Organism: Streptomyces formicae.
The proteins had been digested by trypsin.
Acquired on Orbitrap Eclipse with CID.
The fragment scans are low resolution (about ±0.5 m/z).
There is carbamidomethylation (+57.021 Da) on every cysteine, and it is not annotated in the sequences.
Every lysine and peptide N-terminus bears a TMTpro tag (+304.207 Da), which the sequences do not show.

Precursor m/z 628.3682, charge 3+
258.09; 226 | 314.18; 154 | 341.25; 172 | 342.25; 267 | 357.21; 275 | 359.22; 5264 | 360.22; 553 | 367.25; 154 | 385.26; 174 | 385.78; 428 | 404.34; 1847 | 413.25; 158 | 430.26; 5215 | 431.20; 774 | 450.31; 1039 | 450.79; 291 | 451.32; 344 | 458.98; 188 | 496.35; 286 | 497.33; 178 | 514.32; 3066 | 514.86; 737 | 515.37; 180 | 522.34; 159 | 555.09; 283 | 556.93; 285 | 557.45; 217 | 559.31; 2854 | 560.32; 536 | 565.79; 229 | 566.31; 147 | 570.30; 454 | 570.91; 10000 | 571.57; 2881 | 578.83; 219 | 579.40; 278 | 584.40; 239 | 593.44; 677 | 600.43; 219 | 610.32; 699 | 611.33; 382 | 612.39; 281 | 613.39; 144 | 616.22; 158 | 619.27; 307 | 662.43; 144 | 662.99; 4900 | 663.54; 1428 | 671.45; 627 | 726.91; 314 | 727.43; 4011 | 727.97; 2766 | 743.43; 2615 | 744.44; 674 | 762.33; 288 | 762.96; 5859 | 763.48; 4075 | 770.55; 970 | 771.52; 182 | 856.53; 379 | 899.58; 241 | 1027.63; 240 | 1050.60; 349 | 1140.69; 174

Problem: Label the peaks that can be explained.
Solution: y_3-17 at 342.25, y_3 at 359.22, y_3 iso1 at 360.22, b_1 at 404.34, y_4 at 430.26, y_4 iso1 at 431.20, b_6^2 at 450.31, b_7^2 at 514.32, y_10^2 at 557.45, y_5 at 559.31, y_5 iso1 at 560.32, b_8^2 at 570.91, b_10^2 at 662.99, y_12^2 at 663.54, b_4 at 671.45, b_11^2 at 727.43, y_7 at 743.43, y_7 iso1 at 744.44, b_12^2 at 762.96, b_5 at 770.55, b_5 iso1 at 771.52, y_8 at 856.53, b_6 at 899.58, b_7 at 1027.63, b_8 at 1140.69

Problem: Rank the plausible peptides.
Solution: VPGIVEQLIAEAPSR
ID confidence: 0.99
Next best: n/a

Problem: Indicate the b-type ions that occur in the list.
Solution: b1, b4, b5, b6, b7, b8, b10, b11 and b12.

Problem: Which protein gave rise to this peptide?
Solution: Heparin binding hemagglutinin HbhA (KY5_3754c, A0A291QAW6), residues 34 to 48.

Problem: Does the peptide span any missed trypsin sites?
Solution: No missed cleavages.

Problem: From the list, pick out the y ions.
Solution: y3, y4, y5, y7, y8, y10 and y12.